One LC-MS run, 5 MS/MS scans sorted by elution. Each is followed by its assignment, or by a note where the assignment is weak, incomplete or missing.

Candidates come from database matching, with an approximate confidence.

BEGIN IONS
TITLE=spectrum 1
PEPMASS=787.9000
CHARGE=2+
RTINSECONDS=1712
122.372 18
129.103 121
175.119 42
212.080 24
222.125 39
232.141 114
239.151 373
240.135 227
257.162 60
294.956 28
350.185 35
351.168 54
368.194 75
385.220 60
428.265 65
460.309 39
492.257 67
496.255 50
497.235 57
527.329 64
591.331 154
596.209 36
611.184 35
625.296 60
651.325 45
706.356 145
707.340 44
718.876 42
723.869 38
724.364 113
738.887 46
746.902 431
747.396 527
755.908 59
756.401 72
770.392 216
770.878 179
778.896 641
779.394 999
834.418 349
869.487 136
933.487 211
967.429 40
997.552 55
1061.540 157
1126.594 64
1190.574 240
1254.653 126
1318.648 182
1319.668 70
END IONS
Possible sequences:
#1 QKQEQVQDVM[Oxidation]LGR [90%]
Fragment ions:
m/z 175.12: y1+
m/z 232.14: y2+
m/z 239.15: b2-H2O+
m/z 240.14: b2-NH3+
m/z 257.16: b2+
m/z 368.19: b3-NH3+
m/z 385.22: b3+
m/z 428.27: y4-CH4SO+
m/z 492.26: y4+
m/z 496.26: b4-H2O+
m/z 497.24: b4-NH3+
m/z 527.33: y5-CH4SO+
m/z 591.33: y5+
m/z 625.30: b5-NH3+
m/z 706.36: y6+
m/z 723.87: y12++
m/z 724.36: b6-NH3+
m/z 755.91: precursor-CH4SO++
m/z 778.90: precursor-H2O++
m/z 779.39: precursor-NH3++
m/z 834.42: y7+
m/z 869.49: y8-CH4SO+
m/z 933.49: y8+
m/z 997.55: y9-CH4SO+
m/z 1061.54: y9+
m/z 1126.59: y10-CH4SO+
m/z 1190.57: y10+
m/z 1254.65: y11-CH4SO+
m/z 1318.65: y11+

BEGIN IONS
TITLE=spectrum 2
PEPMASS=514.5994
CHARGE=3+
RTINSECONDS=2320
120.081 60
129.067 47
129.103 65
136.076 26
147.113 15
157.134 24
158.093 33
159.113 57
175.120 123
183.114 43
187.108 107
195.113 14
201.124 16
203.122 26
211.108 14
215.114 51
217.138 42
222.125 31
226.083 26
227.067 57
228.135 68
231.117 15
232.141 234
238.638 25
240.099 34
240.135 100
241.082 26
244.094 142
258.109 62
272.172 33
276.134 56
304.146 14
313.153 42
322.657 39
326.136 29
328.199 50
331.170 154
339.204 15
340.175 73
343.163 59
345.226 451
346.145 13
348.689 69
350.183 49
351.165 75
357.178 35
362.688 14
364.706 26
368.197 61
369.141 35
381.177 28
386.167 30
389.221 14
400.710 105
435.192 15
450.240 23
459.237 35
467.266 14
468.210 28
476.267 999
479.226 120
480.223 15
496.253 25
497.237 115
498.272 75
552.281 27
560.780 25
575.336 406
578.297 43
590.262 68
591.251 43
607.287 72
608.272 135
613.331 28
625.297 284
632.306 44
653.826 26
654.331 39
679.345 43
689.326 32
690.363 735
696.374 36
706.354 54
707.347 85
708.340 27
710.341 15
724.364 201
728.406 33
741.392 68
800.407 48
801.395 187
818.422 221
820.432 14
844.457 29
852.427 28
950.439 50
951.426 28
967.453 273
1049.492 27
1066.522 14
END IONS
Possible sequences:
#1 [Gln->pyro-Glu]-QKQEQVQDVMLGR [99%]
Fragment ions:
m/z 158.09: y1-NH3+
m/z 175.12: y1+
m/z 203.12: int(VM-CO)
m/z 215.11: y2-NH3+
m/z 222.13: b2-H2O+
m/z 228.14: int(QV)
m/z 231.12: int(VM)
m/z 232.14: y2+
m/z 238.64: y4++
m/z 240.10: int(QE-H2O)
m/z 240.14: b2+
m/z 244.09: int(QD)
m/z 258.11: int(QE)
m/z 304.15: b5-H2O++
m/z 313.15: b5++
m/z 328.20: y3-NH3+
m/z 343.16: int(VQD)
m/z 345.23: y3+
m/z 346.15: int(DVM)
m/z 350.18: b3-H2O+
m/z 351.17: b3-NH3+
m/z 357.18: int(EQV)
m/z 362.69: b6++
m/z 368.20: b3+
m/z 386.17: int(QEQ)
m/z 400.71: y7-H2O++
m/z 450.24: y8-H2O++
m/z 459.24: y4-NH3+
m/z 476.27: y4+
m/z 479.23: b4-H2O+
m/z 497.24: b4+
m/z 575.34: y5+
m/z 607.29: b5-H2O+
m/z 608.27: b5-NH3+
m/z 625.30: b5+
m/z 690.36: y6+
m/z 696.37: a6+
m/z 706.35: b6-H2O+
m/z 724.36: b6+
m/z 800.41: y7-H2O+
m/z 801.40: y7-NH3+
m/z 818.42: y7+
m/z 852.43: b7+
m/z 967.45: b8+
m/z 1049.49: b9-NH3+
m/z 1066.52: b9+

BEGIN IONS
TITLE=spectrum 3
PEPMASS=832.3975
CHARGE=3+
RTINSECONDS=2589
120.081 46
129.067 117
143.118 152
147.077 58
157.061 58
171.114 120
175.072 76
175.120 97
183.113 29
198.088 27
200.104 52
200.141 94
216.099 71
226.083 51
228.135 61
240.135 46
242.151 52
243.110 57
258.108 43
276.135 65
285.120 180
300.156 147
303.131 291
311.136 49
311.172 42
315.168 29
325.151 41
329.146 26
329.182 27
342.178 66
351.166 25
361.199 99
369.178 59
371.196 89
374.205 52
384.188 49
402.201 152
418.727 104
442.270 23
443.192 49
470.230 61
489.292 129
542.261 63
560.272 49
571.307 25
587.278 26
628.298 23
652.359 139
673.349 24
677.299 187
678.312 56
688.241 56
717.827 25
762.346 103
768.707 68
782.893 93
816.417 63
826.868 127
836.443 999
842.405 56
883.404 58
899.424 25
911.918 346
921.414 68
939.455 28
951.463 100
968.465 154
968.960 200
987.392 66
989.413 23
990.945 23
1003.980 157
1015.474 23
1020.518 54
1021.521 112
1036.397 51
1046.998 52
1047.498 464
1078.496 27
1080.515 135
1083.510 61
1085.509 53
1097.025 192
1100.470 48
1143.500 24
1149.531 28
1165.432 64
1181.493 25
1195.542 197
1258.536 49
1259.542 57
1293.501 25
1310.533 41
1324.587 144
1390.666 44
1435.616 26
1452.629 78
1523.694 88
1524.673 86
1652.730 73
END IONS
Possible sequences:
#1 SSQVSALGLEAQEDEDPSYKWR [99%]
Fragment ions:
m/z 143.12: int(LG-CO)
m/z 147.08: a2+
m/z 157.06: b2-H2O+
m/z 171.11: int(LG)
m/z 175.07: b2+
m/z 175.12: y1+
m/z 198.09: int(SQ-H2O)
m/z 200.10: int(AQ)
m/z 200.14: int(QV-CO)
m/z 216.10: int(SQ)
m/z 228.14: int(QV)
m/z 242.15: int(ALG)
m/z 258.11: int(QE)
m/z 285.12: b3-H2O+
m/z 300.16: int(GLE)
m/z 303.13: b3+
m/z 311.14: int(EAQ-H2O)
m/z 315.17: int(SQV)
m/z 329.15: int(EAQ)
m/z 329.18: int(SALG)
m/z 361.20: y2+
m/z 371.20: int(GLEA)
m/z 374.21: a4+
m/z 384.19: b4-H2O+
m/z 402.20: b4+
m/z 418.73: y6++
m/z 489.29: y3+
m/z 542.26: b6-H2O+
m/z 560.27: b6+
m/z 652.36: y4+
m/z 673.35: b7+
m/z 717.83: y11-H2O++
m/z 762.35: y12++
m/z 826.87: y13++
m/z 836.44: y6+
m/z 883.40: y14++
m/z 911.92: y15++
m/z 951.46: y7+
m/z 968.47: y16++
m/z 968.96: y16++ M+1
m/z 1003.98: y17++
m/z 1047.50: y18++
m/z 1080.52: y8+
m/z 1097.03: y19++
m/z 1195.54: y9+
m/z 1324.59: y10+
m/z 1435.62: y11-NH3+
m/z 1452.63: y11+
m/z 1523.69: y12+
m/z 1652.73: y13+

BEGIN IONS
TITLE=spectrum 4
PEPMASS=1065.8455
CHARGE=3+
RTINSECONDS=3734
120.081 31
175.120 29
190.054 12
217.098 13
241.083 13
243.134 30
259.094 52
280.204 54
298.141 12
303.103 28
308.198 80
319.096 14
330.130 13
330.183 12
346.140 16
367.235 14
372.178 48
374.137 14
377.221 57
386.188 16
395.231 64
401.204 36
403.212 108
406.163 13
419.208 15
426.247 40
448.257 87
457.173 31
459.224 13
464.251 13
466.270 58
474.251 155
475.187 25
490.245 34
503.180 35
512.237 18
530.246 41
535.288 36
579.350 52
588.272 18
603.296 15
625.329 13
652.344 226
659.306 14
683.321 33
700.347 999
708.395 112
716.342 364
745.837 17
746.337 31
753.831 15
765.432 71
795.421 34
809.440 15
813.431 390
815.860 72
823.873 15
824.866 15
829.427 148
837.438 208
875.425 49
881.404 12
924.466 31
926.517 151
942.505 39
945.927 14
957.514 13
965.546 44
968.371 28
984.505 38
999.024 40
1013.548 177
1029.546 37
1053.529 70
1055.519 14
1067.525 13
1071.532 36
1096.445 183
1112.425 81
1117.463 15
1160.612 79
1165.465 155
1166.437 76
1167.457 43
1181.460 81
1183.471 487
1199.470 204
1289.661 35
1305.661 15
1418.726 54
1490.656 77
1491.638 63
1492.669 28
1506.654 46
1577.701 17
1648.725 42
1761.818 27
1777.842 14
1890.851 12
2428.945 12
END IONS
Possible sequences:
#1 [Acetyl]-M[Oxidation]EAEEAQHGASPPISAIEEFSIIPEAPMR [80%]
#2 [Acetyl]-MEAEEAQHGASP[Oxidation]PISAIEEFSIIPEAPMR [5%]
#3 [Acetyl]-MEAEEAQHGASPP[Oxidation]ISAIEEFSIIPEAPMR [5%]
Fragment ions, assuming the first:
m/z 120.08: immonium F
m/z 175.12: y1+
m/z 190.05: b1+
m/z 241.08: int(EE-H2O)
m/z 243.13: int(IE)
m/z 259.09: int(EE)
m/z 298.14: int(PEA)
m/z 308.20: int(PPI)
m/z 319.10: b2+
m/z 330.13: int(EAE)
m/z 372.18: int(IEE)
m/z 386.19: y3-NH3+
m/z 395.23: int(SPPI)
m/z 401.20: int(SAIE)
m/z 403.21: y3+
m/z 406.16: int(EEF)
m/z 466.27: int(PPISA)
m/z 474.25: y4+
m/z 579.35: int(PPISAI)
m/z 603.30: y5+
m/z 683.32: y6-NH3+
m/z 700.35: y6+
m/z 753.83: b14++
m/z 795.42: y7-H2O+
m/z 813.43: y7+
m/z 926.52: y8+
m/z 999.02: y18++
m/z 1013.55: y9+
m/z 1112.43: b10+
m/z 1160.61: y10+
m/z 1181.46: b11-H2O+
m/z 1199.47: b11+
m/z 1289.66: y11+
m/z 1506.65: b14+

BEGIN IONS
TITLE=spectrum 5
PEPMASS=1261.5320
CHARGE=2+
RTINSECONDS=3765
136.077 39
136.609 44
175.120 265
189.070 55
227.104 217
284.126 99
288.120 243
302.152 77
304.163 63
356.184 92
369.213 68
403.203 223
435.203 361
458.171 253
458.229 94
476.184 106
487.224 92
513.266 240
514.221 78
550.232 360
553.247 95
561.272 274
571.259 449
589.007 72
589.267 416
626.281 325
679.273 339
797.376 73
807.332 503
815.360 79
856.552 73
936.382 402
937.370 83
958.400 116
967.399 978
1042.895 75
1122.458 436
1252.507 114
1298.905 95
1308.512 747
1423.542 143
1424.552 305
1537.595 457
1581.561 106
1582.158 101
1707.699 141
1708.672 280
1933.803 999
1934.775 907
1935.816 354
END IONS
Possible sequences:
#1 MGLTGEPEGLNDGEWEQEDMER [99%]
Fragment ions:
m/z 175.12: y1+
m/z 189.07: b2+
m/z 227.10: int(EP)
m/z 284.13: int(GEP)
m/z 288.12: int(TGE)
m/z 302.15: b3+
m/z 304.16: y2+
m/z 403.20: b4+
m/z 435.20: y3+
m/z 550.23: y4+
m/z 561.27: a6+
m/z 571.26: b6-H2O+
m/z 589.27: b6+
m/z 626.28: int(PEGLND)
m/z 679.27: y5+
m/z 807.33: y6+
m/z 815.36: b8+
m/z 936.38: y7+
m/z 958.40: y16-H2O++
m/z 967.40: y16++
m/z 1122.46: y8+
m/z 1252.51: precursor-H2O++
m/z 1308.51: y10+
m/z 1423.54: y11+
m/z 1537.60: y12+
m/z 1707.70: y14+
m/z 1933.80: y16+

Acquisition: Sample organism: Homo sapiens. Proteins were proteolysed with trypsin. Fragmentation used: HCD.